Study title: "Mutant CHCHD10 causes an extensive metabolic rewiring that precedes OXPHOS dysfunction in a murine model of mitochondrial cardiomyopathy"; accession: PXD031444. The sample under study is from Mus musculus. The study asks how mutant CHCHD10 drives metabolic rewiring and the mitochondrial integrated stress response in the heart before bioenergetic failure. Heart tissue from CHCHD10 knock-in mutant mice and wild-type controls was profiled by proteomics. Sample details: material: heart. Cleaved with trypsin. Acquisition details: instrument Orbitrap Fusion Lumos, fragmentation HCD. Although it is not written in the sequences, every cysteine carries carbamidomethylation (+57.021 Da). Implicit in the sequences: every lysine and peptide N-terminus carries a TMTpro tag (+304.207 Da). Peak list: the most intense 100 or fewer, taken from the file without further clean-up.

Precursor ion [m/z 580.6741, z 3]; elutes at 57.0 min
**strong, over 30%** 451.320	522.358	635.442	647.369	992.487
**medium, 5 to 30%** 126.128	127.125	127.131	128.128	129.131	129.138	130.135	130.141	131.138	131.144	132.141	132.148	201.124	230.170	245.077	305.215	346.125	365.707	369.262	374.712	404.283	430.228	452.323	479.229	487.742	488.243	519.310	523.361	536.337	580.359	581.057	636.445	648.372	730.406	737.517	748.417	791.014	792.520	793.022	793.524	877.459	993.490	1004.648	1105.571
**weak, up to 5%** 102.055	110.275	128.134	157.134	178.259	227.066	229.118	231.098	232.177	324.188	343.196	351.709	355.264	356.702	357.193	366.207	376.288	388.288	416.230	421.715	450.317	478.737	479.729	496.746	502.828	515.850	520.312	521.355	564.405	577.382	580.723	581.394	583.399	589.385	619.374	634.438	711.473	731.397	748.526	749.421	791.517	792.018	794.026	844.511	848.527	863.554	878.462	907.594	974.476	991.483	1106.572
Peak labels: 451.320 y1 +K, 522.358 y2 +A, 635.442 y3 +L, 748.526 y4 +I, 863.554 y5 +D, 404.283 b1 +V, 519.310 b2 +D, 647.369 b3 +Q, 748.417 b4 +T, 877.459 b5 +E, 992.487 b6 +D, 1105.571 b7 +I, 730.406 b4-H2O, 731.397 b4-NH3, 974.476 b6-H2O, 376.288 a1, 619.374 a3, 201.124 internal DI-CO, 227.066 internal ED-H2O, 229.118 internal DI, 231.098 internal TE, 245.077 internal ED, 346.125 internal TED, 102.055 immonium E, 305.215 tag ion, 126.128 reporter ion, 127.125 reporter ion, 127.131 reporter ion, 128.128 reporter ion, 128.134 reporter ion, 129.131 reporter ion, 129.138 reporter ion, 130.135 reporter ion, 130.141 reporter ion, 131.138 reporter ion, 131.144 reporter ion, 132.141 reporter ion, 132.148 reporter ion, 452.323 y1 13C, 520.312 b2 13C, 523.361 y2 13C, 636.445 y3 13C, 648.372 b3 13C, 749.421 b4 13C, 878.462 b5 13C, 993.490 b6 13C, 1106.572 b7 13C
What it could be:
  VDQTEDILAK (99%)
Calculated mass: 1738.9962 Da | Bond coverage: 9 of 9 | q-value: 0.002 | Taxon: Mus musculus | Termini: one end was not made by the enzyme